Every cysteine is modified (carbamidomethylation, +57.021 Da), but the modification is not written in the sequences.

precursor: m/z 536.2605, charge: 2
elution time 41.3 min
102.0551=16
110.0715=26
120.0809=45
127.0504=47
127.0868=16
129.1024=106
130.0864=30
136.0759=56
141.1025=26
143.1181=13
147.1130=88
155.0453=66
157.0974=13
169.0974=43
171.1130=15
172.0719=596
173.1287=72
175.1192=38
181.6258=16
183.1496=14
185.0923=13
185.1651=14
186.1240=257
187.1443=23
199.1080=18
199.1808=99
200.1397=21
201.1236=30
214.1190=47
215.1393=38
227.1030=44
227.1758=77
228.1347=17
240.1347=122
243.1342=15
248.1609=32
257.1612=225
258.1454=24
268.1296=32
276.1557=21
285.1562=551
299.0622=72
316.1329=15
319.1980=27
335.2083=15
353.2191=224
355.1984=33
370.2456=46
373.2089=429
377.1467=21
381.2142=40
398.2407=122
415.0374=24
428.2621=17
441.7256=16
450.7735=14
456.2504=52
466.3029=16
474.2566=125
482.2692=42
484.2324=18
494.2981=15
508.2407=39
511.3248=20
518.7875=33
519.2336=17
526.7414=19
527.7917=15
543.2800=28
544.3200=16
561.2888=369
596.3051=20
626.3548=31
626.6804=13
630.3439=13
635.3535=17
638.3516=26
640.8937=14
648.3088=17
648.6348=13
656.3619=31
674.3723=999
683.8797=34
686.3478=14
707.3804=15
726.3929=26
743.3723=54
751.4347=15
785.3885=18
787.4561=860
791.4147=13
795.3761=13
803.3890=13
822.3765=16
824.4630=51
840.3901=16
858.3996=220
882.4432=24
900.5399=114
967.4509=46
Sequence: NVDFNYATK (90%)
Calculated mass: 1070.5033 Da
Error: +3.0 ppm
Intensity explained: 13%
Ion assignments: a2 at 186.12, y7 at 858.40, y1-18 at 129.10, y1 at 147.11, immonium Y at 136.08, y6 at 743.37, b2 at 214.12, immonium F at 120.08, y2 at 248.16, y1-17 at 130.09, y3 at 319.20, y5 at 596.31, y7-18 at 840.39
Probable co-eluting peptide: GNIIISTPEK [z=2] - b2 at 172.07, y2 at 276.16, b3 at 285.16, y3 at 373.21, b4 at 398.24, y4 at 474.26, b5 at 511.32, y5 at 561.29, y6 at 674.37, y7 at 787.46, y8 at 900.54

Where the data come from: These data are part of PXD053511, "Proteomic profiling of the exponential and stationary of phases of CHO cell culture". Derived from Cricetulus griseus. Experimental condition: strain: CHO-K1GS (non-antibody producing); material: cell pellet; medium: CD FortiCHO with 4 mM L-glutamine; treatment: cycloheximide before harvest; dose: 100 µg/ml for 5 min; time: 96 h (exponential phase). Digestion of the proteins employed trypsin. Acquisition: HCD on Orbitrap Eclipse.